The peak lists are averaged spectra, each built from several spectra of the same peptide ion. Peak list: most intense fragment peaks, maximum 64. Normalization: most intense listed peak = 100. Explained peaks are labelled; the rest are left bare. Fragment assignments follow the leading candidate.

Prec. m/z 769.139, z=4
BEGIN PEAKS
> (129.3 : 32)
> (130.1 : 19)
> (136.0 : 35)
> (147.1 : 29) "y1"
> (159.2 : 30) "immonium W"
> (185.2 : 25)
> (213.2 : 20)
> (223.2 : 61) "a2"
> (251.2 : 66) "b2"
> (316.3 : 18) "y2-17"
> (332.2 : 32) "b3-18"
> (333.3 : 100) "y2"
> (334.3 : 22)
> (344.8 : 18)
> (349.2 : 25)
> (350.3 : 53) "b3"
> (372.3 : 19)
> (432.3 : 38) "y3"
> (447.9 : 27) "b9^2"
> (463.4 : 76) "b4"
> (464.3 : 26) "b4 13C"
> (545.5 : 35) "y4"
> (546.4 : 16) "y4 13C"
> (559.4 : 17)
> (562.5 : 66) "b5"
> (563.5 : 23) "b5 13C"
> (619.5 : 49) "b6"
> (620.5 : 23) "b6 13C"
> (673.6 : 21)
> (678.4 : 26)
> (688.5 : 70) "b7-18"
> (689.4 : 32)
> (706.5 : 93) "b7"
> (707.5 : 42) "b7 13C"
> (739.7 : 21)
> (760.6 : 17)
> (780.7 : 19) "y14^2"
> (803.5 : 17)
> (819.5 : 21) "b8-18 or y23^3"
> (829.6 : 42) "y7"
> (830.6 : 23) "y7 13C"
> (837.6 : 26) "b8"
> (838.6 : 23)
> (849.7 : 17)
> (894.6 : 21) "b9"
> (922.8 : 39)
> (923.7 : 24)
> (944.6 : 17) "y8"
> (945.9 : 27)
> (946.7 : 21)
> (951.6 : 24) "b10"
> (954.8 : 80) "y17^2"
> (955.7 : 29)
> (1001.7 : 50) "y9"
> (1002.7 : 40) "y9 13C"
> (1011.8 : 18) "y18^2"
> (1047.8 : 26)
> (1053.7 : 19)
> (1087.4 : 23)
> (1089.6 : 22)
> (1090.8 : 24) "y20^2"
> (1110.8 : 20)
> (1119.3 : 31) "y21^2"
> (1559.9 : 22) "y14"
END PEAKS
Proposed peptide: HIVLVGSMGGTNPNHPLNSM[+15.9949]GN[+0.9840]GNILVWK
Probability correct: 90%
Other contenders: HIVLVGSMGGTNPNHPLNSM[+15.9949]GNGN[+0.9840]ILVWK, probability 5%
These differ only in where the modification sits.
Modifications: oxidation on M20 and deamidation on N22
Formula: C134H213N39O40S2
Theoretical neutral mass: 3072.5273 Da
Intensity explained: 69%
Order not fixed by the main ion series: H1-I2, P13-H15, P16-M20, G23-I25

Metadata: Organism(s): Zea mays. Fragmentation was carried out by HCD. Fragment m/z values are accurate only to about 0.5.